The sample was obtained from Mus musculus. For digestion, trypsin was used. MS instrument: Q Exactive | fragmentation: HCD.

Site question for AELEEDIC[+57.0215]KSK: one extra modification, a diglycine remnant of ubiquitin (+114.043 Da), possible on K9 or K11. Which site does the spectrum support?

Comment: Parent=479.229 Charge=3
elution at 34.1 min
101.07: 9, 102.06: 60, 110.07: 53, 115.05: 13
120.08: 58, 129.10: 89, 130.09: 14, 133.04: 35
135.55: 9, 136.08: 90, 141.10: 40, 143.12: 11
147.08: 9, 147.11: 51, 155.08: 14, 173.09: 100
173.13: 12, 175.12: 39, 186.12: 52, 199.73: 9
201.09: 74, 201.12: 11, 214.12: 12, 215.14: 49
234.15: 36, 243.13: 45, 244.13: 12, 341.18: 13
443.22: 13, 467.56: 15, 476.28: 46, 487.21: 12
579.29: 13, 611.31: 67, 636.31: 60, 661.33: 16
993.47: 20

The site of modification is K9; the peptide is AELEEDIC[+57.0215]K[+114.0429]SK. It is K9, and not K11, that fits y1 at 147.11 and y2 at 234.15.

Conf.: firm, 99%
Interpreted peaks: 102.06 -> immonium E, 129.10 -> y1-H2O, 130.09 -> y1-NH3, 133.04 -> immonium C(cam), 147.11 -> y1, 173.09 -> a2, 201.09 -> b2, 234.15 -> y2, 443.22 -> b4, 476.28 -> y3, 487.21 -> internal LEED, 636.31 -> y4, 993.47 -> y7